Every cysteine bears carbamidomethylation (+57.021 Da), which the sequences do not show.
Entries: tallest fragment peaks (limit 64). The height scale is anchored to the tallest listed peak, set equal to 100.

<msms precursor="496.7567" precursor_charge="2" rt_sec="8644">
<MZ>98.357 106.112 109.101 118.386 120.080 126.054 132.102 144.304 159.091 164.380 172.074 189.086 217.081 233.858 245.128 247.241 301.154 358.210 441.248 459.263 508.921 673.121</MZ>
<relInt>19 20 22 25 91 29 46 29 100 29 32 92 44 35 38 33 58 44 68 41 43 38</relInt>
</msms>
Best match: SEPFLTWL 85%
Chemical formula: C49H69N9O13; Monoisotopic mass: 991.5015 Da; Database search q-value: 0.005; Observed mass: 991.499 Da
Annotation: {"imm. F": 120.08, "y1": 132.10, "imm. W": 159.09, "a2": 189.09, "b2": 217.08, "int(PFL)": 358.21, "int(PFLT)": 459.26}

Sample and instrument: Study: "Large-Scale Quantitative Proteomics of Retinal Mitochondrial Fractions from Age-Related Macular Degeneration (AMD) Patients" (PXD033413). This one is from Homo sapiens. The sample: material: retinal pigment epithelium, organelle-enriched fraction; clinical group: early AMD (Minnesota Grading System stage 2). Digestion was done with trypsin. Instrument: Orbitrap Fusion Lumos.